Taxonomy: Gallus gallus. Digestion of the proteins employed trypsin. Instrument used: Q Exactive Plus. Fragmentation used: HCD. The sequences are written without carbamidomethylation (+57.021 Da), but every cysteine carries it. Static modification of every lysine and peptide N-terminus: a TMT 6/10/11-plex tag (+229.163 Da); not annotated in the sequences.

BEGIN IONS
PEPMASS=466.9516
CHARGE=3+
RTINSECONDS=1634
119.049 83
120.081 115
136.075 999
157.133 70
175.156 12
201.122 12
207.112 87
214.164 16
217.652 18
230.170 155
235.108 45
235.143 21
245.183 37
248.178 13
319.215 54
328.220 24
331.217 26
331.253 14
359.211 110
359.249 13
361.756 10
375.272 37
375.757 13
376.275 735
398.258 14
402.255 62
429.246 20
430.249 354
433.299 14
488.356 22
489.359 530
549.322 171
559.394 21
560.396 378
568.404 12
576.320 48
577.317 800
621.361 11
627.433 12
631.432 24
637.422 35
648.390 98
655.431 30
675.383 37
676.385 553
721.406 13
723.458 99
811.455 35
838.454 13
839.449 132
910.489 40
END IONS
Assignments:
- 120.081: Imm-F
- 136.075: Imm-Y
- 207.112: int YA-CO
- 230.170: intact tag
- 235.108: int YA
- 245.183: y2++
- 331.217: a1
- 359.211: b1
- 359.249: y1-NH3
- 376.275: y1
- 402.255: a2
- 430.249: b2
- 489.359: y2
- 549.322: a3
- 560.396: y3
- 577.317: b3
- 648.390: a4
- 676.385: b4
- 723.458: y4
- 811.455: a5
- 839.449: b5
- 910.489: b6
Putative peptide: EAFVYAIK
Confidence: 99%
Other candidates: none in contention
Modified residues: only the fixed ones; Calculated monoisotopic mass: 1397.8324 Da; Precursor error: +0.4 ppm; Bonds covered: 7 of 7; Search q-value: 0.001; Order not shown by the fragments: none